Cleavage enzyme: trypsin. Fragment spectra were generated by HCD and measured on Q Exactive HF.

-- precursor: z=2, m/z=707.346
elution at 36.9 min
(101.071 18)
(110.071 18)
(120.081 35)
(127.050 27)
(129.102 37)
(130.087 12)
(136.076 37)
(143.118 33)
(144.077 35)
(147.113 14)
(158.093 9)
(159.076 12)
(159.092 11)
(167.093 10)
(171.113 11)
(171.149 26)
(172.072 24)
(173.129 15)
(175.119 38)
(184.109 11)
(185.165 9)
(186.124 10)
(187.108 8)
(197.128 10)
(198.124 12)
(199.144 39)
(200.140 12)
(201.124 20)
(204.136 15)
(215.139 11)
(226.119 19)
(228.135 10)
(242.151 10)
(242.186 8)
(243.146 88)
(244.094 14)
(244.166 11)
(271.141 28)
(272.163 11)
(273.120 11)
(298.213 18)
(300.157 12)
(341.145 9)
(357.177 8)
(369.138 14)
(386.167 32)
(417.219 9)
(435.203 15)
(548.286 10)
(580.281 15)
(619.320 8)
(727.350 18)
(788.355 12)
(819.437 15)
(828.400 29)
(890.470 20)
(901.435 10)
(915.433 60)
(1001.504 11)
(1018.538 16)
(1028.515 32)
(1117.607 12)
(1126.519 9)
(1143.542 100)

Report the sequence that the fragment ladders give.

The precursor ion (m/z 707.346, charge 2+) has a neutral mass of 1412.677 Da.

The y ladder begins at 19.018 (water plus a proton) and is read from the C-terminus:
y1 175.119: +156.101 = R
y3 417.219: +242.100 = a gap (could be N + Q, in either order)
y4 580.281: +163.062 = Y
y5 727.350: +147.069 = F
y6 828.400: +101.050 = T
y7 915.433: +87.033 = S
y8 1028.515: +113.082 = L/I
y9 1143.542: +115.027 = D
Subtracting the last y ion from MH+: 270.14 = a gap (could be N + R, in either order)

Beginning at a proton (1.007), read the b ions from the N-terminus:
b1 172.072: +171.065 = N with the terminal +57.02
b2 271.141: +99.069 = V
b3 386.167: +115.026 = D

That gives (cam)-NVDLSTFY<242.100>R; these steps do not settle the rest. Mass does not tell L from I, so L stands for either.

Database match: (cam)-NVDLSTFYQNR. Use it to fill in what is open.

Gap 242.100 -> QN (242.102)
Total: 1412.668 Da calculated, 1412.677 Da from the precursor.

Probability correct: 0.85
Fragment ions:
1143.542  y9
243.146  a2
915.433  y7
175.119  y1
136.076  Y immonium
144.077  a1
120.081  F immonium
1028.515  y8
386.167  b3
828.400  y6
271.141  b2
172.072  b1
201.124  LS internal
101.071  Q immonium
727.350  y5
580.281  y4
173.129  LS-CO internal
369.138  b3-NH3
158.093  y1-NH3
417.219  y3
1126.519  y9-NH3